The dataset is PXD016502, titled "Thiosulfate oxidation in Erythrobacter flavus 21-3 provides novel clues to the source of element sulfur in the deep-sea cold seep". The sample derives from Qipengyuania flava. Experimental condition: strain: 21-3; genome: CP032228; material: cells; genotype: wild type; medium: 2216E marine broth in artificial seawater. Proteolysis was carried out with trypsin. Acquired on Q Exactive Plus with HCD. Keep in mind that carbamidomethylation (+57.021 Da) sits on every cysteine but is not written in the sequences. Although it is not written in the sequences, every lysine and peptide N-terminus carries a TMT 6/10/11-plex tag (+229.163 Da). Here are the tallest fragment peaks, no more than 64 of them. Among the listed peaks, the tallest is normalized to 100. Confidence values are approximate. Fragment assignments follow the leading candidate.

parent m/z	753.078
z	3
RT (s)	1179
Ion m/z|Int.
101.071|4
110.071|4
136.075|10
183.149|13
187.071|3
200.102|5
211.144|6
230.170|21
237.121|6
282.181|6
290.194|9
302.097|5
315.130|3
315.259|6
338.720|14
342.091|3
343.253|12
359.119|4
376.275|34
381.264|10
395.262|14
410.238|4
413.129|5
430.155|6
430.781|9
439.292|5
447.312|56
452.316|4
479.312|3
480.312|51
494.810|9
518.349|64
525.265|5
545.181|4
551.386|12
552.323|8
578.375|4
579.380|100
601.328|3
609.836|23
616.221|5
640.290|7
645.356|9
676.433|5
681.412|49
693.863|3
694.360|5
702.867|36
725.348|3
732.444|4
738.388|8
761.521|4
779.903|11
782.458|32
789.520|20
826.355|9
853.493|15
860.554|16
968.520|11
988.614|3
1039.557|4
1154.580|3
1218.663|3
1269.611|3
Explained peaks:
mz,ion
376.275,y1 +K
447.312,y2 +A
518.349,y3 +A
681.412,y4 +Y
782.458,y5 +T
853.493,y6 +A
968.520,y7 +D
1039.557,y8 +A
1154.580,y9 +D
1269.611,y10 +D
343.253,b1 +I
480.312,b2 +H
579.380,b3 +V
290.194,b3^2+
676.433,b4 +P
338.720,b4^2+
789.520,b5 +I
395.262,b5^2+
860.554,b6 +A
430.781,b6^2+
988.614,b7 +Q
494.810,b7^2+
552.323,b8^2+ +D
1218.663,b9 +D
609.836,b9^2+
645.356,b10^2+ +A
702.867,b11^2+ +D
738.388,b12^2+ +A
601.328,b9-NH3^2+
693.863,b11-H2O^2+
694.360,b11-NH3^2+
779.903,b13-H2O^2+
315.259,a1
452.316,a2
551.386,a3
761.521,a5
183.149,int. PI-CO
187.071,int. DA
200.102,int. AQ
211.144,int. PI
282.181,int. PIA
302.097,int. DDA
315.130,int. AQD
359.119,int. QDD
410.238,int. PIAQ
430.155,int. AQDD
525.265,int. PIAQD
640.290,int. PIAQDD
101.071,Imm-Q
110.071,Imm-H
136.075,Imm-Y
230.170,tag ion
Sequence: IHVPIAQDDADATYAAK (99%)
Formula: C95[13C]8H163N23[15N]2O31; Calculated monoisotopic mass: 2256.2156 Da; Matched intensity: 93%; Backbone bonds with an ion: 16 of 16; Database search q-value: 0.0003